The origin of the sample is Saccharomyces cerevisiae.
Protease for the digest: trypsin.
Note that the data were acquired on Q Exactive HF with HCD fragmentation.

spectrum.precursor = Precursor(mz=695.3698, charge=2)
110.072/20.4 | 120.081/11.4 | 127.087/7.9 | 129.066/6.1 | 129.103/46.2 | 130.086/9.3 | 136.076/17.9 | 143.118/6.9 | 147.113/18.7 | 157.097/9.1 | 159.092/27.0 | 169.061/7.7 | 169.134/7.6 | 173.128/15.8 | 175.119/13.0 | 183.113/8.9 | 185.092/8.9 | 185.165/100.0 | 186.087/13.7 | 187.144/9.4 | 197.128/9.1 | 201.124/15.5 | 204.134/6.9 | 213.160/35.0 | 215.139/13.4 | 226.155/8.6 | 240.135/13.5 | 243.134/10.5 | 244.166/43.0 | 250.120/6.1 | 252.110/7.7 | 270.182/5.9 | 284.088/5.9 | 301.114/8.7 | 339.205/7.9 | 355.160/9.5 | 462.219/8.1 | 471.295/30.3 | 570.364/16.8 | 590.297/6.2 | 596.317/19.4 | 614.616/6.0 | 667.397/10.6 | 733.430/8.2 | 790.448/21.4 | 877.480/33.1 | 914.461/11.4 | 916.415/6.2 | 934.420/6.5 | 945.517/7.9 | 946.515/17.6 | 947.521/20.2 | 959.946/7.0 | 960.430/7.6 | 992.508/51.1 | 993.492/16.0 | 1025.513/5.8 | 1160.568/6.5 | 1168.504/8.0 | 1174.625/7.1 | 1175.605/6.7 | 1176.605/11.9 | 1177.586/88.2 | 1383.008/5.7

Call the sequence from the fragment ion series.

Neutral mass 1388.725 Da (precursor m/z 695.3698, 2+).

Starting from water plus a proton (19.018), the y series reads from the C-terminus:
y1 147.113: +128.095 = K
y2 244.166: +97.053 = P
y ion 471.295: +227.129 = a gap consistent with A + R, or L/I + N, or Q + V
y ion 570.364: +99.069 = V
y ion 733.430: +163.066 = Y
y ion 790.448: +57.018 = G
y ion 877.480: +87.032 = S
y ion 992.508: +115.028 = D
y ion 1177.586: +185.078 = a gap consistent with A + N, or G + Q
Last y ion to whole peptide (MH+): 212.15 = a gap consistent with L/I + V

b ladder as read from the N-terminus, with a proton (1.007) as the base:
b2 213.160: +212.153 = a gap consistent with L/I + V
b3 270.182: +57.022 = G

Across the two ladders, b 270.182 to the complement of y 992.508: 128.05 = Q

What the steps support is [212.153 Da]GQDSGYV[227.129 Da]PK; they leave the rest open.

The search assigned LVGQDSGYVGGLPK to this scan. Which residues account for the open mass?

The gap of 212.153 is LV, calculated 212.152.
The gap of 227.129 is GGL, calculated 227.127.
The peptide's calculated mass is 1388.730 Da.

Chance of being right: 99%
Explained peaks:
mz,ion
147.113,y1
244.166,y2
471.295,y5
570.364,y6
733.430,y7
790.448,y8
877.480,y9
992.508,y10
1177.586,y12
213.160,b2
270.182,b3
129.103,y1-18
130.086,y1-17
226.155,y2-18
1160.568,y12-17
185.165,a2
157.097,internal VG
186.087,internal GQ
301.114,internal GQD
136.076,immonium Y